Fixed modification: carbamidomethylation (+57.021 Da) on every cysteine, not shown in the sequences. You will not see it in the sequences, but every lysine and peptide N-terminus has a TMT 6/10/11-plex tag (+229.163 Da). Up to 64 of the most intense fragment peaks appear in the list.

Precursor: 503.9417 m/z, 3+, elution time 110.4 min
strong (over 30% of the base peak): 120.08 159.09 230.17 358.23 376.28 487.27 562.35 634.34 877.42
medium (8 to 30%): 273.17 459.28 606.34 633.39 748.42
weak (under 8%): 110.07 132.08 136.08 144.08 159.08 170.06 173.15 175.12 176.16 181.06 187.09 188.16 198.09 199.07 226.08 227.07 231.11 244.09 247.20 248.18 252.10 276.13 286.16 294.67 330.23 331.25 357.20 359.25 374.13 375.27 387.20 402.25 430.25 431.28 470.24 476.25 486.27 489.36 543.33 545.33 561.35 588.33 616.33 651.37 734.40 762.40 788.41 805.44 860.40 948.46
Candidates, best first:
* QEFQDAWK (very strong, 99%)
Molecular formula: C64[13C]8H106N14[15N]2O19
Bond coverage: 7 of 7
Residues the ladder does not order: none
Annotation: 376.28: y1; 562.35: y2; 633.39: y3; 748.42: y4; 358.23: b1; 487.27: b2; 634.34: b3; 762.40: b4; 877.42: b5; 948.46: b6; 359.25: y1-NH3; 545.33: y2-NH3; 273.17: y2-NH3 2+; 470.24: b2-NH3; 616.33: b3-H2O; 860.40: b5-NH3; 330.23: a1; 459.28: a2; 606.34: a3; 734.40: a4; 244.09: int(QD); 276.13: int(FQ); 120.08: immonium F; 159.09: immonium W; 230.17: whole tag

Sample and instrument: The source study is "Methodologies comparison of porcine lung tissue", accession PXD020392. The sample was obtained from Sus scrofa domesticus. Sample conditions: material: lung tissue; tmt mix: control and hydrogen sulfide inhalation lung samples; fraction: fraction 4. Protease: trypsin. MS/MS on Orbitrap Fusion Lumos, fragmentation by HCD.